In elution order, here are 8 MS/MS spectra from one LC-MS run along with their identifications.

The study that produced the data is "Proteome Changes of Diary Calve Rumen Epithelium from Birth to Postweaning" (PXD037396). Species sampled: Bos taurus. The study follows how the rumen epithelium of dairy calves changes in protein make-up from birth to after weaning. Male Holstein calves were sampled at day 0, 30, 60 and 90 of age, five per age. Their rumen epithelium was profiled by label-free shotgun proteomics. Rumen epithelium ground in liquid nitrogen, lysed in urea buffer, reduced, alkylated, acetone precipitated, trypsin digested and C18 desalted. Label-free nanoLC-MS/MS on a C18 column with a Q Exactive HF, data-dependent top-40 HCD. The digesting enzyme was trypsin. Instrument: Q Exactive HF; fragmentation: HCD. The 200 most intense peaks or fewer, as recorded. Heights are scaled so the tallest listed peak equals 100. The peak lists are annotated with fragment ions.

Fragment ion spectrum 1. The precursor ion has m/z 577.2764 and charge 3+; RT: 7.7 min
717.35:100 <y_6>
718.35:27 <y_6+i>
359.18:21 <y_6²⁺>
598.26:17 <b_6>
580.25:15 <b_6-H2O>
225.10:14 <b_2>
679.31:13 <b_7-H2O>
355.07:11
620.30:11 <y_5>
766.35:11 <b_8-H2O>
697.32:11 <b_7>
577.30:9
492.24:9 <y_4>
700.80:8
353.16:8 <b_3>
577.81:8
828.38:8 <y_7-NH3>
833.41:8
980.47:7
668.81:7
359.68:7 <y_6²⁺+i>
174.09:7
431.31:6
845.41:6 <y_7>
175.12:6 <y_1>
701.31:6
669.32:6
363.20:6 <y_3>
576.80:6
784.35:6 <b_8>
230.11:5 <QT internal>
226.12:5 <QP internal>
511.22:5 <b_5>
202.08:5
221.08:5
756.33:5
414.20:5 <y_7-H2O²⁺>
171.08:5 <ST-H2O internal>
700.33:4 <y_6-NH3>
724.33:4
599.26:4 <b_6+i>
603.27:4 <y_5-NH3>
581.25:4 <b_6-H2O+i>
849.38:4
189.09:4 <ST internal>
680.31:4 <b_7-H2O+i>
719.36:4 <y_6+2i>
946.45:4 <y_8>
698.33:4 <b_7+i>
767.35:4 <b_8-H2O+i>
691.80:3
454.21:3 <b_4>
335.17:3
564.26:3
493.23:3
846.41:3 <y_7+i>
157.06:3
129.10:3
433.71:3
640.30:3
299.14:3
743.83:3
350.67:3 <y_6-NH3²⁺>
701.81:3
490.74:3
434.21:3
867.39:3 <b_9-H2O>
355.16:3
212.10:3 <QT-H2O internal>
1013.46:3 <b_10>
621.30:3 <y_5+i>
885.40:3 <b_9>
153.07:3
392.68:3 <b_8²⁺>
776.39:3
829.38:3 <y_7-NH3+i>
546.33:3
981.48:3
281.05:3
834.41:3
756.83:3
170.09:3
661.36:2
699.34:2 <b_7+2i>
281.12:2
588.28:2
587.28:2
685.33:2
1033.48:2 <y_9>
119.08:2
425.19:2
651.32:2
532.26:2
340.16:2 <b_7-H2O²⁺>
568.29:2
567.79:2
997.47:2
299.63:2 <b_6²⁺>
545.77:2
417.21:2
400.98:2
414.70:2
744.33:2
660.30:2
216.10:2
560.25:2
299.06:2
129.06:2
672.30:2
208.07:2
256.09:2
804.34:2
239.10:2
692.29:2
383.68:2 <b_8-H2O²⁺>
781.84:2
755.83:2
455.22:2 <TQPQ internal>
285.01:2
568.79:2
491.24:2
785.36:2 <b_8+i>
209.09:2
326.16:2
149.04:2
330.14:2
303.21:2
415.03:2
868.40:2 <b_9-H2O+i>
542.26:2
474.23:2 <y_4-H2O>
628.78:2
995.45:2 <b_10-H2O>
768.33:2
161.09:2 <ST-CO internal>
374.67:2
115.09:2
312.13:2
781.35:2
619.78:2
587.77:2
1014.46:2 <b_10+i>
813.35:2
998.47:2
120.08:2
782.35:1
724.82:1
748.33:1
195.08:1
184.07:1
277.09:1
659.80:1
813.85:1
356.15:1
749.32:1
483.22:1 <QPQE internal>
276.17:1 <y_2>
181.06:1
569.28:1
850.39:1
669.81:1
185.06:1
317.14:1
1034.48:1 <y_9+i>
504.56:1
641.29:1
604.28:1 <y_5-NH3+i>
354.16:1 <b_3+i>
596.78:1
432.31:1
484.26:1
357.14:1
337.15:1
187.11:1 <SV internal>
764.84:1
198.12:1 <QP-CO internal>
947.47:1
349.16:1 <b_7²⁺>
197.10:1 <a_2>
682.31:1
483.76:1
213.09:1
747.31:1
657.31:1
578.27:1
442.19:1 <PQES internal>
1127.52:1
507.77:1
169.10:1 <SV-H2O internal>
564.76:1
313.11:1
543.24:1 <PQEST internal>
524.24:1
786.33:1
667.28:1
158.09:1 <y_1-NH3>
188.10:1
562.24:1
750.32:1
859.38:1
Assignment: SHQTGSVSTQPQESTR (99%)

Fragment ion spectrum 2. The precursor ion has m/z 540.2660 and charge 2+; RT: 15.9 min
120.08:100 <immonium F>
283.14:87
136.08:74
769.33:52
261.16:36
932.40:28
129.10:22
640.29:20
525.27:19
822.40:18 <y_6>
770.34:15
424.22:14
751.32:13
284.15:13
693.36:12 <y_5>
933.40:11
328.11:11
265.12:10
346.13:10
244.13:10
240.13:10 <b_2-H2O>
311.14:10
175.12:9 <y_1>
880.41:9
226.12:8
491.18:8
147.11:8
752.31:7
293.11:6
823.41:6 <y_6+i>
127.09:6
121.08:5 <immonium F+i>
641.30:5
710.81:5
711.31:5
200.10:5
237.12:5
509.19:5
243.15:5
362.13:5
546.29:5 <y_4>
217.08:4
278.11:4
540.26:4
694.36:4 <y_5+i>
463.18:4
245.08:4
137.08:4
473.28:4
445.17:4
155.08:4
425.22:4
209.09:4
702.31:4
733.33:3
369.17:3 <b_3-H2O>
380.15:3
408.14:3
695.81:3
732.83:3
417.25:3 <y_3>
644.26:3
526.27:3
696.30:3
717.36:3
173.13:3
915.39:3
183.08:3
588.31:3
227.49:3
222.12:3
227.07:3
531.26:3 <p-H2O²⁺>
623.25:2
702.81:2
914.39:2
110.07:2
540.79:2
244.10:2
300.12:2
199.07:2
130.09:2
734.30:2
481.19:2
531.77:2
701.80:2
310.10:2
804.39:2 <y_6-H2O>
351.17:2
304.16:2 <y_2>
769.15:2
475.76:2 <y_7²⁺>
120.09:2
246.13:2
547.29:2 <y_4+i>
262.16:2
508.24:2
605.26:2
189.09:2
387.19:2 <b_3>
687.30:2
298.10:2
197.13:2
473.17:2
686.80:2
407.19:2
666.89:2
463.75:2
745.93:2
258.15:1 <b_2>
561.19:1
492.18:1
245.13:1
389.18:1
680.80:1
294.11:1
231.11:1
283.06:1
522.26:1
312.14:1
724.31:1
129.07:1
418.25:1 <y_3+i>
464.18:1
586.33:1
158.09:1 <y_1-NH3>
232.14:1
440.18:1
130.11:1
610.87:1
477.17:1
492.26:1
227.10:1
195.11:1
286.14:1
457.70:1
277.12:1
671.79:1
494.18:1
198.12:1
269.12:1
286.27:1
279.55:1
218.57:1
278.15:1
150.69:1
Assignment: EKEFEIER (90%)
Probable second peptide in the scan: FYEDTYNK (2+, m/z 540.24): y_1 147.11, y_2 261.16, b_2 311.14, y_3 424.22, b_3 440.18, y_4 525.27, y_5 640.29, y_6 769.33, y_7 932.40

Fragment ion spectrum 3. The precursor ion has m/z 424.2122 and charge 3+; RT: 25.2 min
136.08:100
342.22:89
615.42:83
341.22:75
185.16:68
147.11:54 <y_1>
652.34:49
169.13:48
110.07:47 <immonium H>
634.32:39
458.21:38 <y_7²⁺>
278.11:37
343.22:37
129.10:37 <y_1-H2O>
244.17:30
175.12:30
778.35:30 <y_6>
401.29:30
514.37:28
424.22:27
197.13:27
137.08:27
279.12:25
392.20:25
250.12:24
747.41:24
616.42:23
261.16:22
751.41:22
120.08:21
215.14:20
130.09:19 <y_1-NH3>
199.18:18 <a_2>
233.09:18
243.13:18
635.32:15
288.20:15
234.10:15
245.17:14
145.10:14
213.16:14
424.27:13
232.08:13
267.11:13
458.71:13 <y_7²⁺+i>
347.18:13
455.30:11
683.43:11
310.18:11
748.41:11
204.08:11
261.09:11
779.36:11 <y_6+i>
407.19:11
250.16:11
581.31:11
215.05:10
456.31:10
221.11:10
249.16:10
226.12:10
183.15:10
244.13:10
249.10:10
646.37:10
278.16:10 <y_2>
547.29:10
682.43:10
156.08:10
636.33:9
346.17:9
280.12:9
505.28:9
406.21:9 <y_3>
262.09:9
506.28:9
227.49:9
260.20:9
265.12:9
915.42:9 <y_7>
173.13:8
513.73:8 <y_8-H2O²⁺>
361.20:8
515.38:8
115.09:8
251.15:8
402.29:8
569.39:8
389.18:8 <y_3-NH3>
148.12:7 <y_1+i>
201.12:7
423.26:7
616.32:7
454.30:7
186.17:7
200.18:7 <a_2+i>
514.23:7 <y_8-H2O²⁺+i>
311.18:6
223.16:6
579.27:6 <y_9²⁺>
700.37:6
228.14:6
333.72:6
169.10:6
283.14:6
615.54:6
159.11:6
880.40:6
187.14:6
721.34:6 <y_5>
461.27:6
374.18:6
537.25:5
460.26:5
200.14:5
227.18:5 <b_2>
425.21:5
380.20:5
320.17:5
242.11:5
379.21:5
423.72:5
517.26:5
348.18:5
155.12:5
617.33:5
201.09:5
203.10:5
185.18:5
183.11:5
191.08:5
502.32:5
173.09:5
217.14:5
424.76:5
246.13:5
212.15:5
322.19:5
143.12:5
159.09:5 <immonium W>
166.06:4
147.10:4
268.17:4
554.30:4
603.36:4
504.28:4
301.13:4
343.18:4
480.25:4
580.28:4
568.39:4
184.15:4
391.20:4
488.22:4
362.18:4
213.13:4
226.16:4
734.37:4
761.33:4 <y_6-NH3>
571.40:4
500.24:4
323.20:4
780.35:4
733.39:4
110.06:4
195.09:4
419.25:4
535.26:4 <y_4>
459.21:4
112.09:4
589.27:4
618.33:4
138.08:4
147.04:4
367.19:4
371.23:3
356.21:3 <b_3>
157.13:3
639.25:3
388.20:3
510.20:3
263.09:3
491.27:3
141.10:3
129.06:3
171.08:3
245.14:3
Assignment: LLEHGWEQMK (99%)

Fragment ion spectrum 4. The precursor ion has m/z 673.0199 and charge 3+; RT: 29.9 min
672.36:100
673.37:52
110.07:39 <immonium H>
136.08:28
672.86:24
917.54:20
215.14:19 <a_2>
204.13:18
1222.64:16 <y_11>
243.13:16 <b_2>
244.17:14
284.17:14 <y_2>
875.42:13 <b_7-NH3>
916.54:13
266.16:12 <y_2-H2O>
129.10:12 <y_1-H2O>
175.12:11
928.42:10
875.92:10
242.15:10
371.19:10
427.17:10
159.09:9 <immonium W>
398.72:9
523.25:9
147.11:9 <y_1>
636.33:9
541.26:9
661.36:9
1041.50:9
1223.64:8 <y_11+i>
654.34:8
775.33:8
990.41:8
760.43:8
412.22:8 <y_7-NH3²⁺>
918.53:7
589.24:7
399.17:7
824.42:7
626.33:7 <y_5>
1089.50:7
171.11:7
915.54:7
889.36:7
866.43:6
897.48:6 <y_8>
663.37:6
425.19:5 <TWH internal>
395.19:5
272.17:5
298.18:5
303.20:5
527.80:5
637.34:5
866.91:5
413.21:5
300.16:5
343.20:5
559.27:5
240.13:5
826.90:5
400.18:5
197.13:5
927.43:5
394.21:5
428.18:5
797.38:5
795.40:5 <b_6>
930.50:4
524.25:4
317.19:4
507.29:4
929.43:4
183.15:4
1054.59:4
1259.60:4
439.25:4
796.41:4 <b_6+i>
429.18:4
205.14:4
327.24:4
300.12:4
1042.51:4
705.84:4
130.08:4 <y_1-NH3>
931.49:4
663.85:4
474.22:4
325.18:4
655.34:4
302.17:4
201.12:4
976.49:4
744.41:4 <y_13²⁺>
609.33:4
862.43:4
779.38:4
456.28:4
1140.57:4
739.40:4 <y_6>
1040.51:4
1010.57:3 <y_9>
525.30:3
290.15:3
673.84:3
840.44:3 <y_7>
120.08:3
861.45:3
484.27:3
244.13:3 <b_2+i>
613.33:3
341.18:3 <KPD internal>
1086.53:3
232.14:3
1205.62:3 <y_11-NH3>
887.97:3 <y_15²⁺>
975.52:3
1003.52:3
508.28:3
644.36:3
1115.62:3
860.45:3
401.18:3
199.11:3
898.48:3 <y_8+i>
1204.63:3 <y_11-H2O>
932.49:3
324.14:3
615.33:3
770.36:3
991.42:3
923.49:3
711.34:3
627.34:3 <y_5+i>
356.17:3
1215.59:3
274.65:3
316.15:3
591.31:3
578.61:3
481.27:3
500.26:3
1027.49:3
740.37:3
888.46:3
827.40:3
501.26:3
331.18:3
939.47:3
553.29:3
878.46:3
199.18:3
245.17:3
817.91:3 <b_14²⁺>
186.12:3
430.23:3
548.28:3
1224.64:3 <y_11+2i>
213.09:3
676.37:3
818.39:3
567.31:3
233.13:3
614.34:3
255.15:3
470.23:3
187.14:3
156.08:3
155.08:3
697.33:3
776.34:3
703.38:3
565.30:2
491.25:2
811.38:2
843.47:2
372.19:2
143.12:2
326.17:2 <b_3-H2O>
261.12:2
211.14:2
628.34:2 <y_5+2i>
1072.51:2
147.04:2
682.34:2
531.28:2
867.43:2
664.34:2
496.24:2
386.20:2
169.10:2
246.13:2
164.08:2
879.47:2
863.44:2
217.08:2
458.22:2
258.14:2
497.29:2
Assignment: IETWHKPDLGTLENVHK (99%)

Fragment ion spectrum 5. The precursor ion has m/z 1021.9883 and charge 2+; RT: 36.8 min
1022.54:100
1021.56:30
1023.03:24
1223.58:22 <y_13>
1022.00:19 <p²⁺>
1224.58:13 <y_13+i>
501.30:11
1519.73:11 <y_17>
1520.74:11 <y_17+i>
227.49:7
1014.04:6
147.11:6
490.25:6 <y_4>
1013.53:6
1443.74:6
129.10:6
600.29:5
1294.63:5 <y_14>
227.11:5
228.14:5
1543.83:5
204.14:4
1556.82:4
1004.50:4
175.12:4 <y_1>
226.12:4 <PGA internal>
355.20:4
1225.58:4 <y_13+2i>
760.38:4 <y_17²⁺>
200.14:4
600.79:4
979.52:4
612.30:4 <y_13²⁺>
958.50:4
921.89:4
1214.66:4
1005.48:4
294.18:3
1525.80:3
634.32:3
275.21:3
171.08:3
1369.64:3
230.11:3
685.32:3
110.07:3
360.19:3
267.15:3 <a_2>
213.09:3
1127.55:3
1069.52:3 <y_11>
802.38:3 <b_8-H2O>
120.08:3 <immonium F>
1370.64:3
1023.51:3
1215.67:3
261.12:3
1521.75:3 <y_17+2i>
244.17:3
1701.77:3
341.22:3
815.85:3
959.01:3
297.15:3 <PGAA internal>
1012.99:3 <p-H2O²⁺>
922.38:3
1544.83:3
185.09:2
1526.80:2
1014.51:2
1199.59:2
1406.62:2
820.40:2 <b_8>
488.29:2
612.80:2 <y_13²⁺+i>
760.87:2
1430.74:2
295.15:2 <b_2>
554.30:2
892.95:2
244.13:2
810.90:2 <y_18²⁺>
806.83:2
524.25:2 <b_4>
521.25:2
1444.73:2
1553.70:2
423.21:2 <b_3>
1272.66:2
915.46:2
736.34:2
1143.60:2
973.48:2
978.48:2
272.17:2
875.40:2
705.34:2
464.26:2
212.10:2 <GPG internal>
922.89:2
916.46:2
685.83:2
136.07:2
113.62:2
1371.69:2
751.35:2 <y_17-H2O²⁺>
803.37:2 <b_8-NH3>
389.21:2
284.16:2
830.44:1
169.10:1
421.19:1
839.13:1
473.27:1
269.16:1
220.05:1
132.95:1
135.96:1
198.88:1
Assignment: FFQTPGAAPGPGPAAADMPSR (90%)

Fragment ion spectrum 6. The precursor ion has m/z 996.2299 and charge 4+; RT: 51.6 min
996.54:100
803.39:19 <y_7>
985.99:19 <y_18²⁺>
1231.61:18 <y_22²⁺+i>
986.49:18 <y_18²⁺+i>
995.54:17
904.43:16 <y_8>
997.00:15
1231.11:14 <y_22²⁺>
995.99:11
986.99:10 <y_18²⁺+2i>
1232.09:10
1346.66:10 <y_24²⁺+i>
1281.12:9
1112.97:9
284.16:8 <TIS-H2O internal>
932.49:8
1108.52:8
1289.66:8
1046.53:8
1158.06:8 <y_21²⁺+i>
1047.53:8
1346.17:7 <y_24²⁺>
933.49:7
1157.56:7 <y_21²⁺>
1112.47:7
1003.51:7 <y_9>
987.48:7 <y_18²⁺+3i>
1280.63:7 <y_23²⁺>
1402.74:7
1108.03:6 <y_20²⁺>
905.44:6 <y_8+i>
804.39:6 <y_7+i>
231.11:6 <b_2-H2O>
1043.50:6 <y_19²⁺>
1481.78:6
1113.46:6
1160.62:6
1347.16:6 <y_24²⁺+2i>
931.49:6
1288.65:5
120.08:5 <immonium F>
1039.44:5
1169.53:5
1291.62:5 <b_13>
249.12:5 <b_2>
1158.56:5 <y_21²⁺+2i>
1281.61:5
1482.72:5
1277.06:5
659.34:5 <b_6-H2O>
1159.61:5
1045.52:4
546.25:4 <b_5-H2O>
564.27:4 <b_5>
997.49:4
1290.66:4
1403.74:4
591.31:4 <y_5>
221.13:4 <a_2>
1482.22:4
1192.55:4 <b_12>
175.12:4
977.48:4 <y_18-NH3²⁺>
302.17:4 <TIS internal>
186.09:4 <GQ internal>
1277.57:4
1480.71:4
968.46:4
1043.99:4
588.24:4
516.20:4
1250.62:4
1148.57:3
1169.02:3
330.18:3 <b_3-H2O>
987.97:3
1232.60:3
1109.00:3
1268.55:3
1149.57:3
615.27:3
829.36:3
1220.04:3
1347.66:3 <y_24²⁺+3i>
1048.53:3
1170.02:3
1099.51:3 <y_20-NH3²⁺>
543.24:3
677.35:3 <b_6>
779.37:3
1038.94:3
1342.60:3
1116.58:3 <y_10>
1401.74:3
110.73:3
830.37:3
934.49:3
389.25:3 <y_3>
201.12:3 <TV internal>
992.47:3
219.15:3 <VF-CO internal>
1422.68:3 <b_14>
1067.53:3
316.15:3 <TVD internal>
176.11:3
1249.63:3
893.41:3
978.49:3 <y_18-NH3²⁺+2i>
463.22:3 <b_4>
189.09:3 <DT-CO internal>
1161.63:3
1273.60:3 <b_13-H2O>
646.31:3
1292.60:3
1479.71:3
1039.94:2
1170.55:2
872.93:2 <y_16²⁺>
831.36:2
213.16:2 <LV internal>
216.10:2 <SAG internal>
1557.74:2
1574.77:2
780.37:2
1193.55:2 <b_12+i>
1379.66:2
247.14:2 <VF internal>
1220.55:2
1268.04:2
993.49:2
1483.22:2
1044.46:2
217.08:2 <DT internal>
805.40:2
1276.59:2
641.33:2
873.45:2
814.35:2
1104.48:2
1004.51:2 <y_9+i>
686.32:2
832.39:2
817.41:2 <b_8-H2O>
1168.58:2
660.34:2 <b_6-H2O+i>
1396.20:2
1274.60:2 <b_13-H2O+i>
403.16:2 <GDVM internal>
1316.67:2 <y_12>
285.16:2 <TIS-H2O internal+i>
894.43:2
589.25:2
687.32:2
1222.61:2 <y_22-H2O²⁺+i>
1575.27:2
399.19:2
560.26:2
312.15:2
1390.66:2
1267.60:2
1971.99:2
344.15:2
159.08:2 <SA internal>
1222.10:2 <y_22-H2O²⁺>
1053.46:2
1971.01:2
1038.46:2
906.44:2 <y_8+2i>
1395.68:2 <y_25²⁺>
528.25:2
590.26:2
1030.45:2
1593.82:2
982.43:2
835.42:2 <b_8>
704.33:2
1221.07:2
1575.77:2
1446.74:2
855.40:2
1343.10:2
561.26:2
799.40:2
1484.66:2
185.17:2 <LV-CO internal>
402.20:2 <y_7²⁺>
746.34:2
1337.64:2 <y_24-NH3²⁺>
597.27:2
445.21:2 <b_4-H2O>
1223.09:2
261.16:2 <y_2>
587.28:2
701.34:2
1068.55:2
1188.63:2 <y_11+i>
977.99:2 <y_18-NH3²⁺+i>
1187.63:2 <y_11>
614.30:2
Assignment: FTVDTISAGQGDVMVFVEDPEGNKEEALVTPDSDKNK (99%)

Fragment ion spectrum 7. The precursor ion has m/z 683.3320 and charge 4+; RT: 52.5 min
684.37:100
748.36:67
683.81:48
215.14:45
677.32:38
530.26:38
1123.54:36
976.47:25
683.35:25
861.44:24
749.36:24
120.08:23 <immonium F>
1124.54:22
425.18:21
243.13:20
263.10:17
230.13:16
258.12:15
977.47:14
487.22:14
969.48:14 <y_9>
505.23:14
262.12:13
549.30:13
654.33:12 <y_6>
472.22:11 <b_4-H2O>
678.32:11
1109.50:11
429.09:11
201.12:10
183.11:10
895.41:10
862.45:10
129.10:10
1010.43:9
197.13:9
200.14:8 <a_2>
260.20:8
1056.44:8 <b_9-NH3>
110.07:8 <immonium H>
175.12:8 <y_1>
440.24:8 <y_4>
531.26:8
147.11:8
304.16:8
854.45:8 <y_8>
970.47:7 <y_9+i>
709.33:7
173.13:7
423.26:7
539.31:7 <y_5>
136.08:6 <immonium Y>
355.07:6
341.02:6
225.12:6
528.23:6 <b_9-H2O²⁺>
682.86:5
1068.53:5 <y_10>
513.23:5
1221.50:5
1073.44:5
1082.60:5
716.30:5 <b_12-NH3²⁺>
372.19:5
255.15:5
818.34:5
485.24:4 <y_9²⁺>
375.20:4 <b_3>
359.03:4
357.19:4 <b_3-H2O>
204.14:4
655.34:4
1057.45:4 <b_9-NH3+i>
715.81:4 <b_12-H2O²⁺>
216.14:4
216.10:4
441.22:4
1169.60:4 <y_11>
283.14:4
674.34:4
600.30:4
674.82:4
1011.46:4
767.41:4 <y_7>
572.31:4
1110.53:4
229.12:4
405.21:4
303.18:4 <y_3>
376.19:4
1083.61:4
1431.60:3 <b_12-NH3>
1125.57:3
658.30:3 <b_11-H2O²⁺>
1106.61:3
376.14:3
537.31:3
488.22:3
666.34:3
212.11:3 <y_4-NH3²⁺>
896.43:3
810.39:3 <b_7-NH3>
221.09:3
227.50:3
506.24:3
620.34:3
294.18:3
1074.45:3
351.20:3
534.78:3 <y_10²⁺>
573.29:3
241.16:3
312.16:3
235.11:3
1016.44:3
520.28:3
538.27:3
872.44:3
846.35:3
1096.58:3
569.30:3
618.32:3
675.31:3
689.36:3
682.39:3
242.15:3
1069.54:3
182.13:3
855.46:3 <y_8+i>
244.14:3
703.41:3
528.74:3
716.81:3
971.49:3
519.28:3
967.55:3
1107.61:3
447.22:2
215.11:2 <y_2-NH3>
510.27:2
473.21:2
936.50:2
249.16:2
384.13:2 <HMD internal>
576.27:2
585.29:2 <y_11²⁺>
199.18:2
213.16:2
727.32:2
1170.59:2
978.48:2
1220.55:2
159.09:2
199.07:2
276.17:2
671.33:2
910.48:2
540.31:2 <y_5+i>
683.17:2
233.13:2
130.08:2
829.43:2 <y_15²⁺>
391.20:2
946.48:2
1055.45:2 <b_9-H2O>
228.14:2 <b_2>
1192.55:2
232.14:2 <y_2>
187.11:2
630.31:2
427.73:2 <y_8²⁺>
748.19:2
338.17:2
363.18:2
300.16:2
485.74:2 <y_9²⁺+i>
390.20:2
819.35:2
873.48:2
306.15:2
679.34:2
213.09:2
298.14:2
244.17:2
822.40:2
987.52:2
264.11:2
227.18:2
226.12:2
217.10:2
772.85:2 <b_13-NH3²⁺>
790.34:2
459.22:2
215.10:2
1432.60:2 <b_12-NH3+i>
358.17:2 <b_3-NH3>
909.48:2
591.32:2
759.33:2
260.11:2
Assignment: QVFDSLHMDPYDLTVDSLDVHAGR (90%)

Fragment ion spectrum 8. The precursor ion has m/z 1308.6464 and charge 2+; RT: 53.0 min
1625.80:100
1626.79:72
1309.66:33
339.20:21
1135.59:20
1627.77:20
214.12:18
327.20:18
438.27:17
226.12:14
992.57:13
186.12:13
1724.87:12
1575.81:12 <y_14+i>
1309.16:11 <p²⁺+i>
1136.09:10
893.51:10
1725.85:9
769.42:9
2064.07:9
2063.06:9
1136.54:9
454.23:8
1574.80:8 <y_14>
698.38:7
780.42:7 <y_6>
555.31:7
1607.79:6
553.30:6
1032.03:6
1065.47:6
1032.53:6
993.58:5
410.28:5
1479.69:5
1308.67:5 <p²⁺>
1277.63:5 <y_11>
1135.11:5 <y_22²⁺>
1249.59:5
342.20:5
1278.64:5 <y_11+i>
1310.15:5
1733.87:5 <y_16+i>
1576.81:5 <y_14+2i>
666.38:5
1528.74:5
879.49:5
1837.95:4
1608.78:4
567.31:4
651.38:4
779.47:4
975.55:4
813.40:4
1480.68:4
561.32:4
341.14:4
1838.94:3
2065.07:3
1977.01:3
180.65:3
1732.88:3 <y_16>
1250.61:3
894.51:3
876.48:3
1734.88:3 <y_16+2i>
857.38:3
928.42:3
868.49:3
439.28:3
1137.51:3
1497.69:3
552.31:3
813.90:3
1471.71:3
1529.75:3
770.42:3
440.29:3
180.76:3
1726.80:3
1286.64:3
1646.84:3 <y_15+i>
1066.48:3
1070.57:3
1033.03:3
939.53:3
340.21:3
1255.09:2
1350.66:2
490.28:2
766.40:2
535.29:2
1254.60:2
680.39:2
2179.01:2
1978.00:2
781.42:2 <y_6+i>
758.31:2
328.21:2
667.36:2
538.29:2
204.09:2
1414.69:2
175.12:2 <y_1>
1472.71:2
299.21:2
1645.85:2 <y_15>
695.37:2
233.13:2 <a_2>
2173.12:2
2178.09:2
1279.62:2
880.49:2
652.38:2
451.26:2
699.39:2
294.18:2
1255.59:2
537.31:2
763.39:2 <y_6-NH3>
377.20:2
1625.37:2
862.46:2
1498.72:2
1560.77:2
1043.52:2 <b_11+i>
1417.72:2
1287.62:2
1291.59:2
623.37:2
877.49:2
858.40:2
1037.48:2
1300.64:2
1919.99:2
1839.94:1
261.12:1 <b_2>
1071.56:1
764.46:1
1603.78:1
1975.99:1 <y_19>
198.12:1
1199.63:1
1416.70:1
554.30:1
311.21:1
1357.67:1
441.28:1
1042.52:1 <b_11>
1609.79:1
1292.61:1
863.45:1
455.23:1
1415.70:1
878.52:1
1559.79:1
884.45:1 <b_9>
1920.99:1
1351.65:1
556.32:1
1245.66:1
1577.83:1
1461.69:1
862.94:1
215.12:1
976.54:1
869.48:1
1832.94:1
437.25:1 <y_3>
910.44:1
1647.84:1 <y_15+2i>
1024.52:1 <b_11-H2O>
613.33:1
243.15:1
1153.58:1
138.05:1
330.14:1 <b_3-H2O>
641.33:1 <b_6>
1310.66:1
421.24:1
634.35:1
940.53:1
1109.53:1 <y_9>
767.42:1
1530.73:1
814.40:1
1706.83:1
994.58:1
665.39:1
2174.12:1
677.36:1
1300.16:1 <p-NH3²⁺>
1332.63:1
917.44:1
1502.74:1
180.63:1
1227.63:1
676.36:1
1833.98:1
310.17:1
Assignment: YPSPPVGSVSAPSLPAAEETLEYVR (90%)